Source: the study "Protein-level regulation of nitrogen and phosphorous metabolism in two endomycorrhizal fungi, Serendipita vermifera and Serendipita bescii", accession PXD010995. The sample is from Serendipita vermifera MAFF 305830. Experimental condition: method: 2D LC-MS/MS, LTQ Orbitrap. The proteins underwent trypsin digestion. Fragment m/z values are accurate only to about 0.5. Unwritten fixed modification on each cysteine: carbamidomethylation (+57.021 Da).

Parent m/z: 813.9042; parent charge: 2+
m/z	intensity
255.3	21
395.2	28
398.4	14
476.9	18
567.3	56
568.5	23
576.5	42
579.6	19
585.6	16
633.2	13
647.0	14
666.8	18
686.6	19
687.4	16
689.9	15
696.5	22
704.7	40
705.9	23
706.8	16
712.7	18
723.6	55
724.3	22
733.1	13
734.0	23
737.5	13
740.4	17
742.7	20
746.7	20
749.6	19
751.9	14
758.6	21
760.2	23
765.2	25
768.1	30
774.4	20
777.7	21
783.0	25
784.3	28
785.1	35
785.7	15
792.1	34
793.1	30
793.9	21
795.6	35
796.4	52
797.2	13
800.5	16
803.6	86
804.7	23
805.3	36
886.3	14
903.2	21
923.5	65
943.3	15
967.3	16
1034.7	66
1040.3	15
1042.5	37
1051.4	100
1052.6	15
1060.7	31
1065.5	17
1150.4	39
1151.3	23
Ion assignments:
395.2	y3
567.3	y5
723.6	y7
923.5	y9
1051.4	y10
1150.4	y11
576.5	b5
803.6	b7
1060.7	b10
1042.5	b10-H2O
805.3	prec-H2O^2
804.7	b7 M+1
1151.3	y11 M+1
Peptide call: TPDYVQVTGVGDFTK
Probability: 99%
Close rivals: none found
Molecular formula: C73H111N17O25
Intensity explained: 36%
Taxon: Serendipita vermifera
Neutral mass: 1625.794 Da
Stretches of unproven order: T1-Y4, G9-V10, G11-D12, F13-K15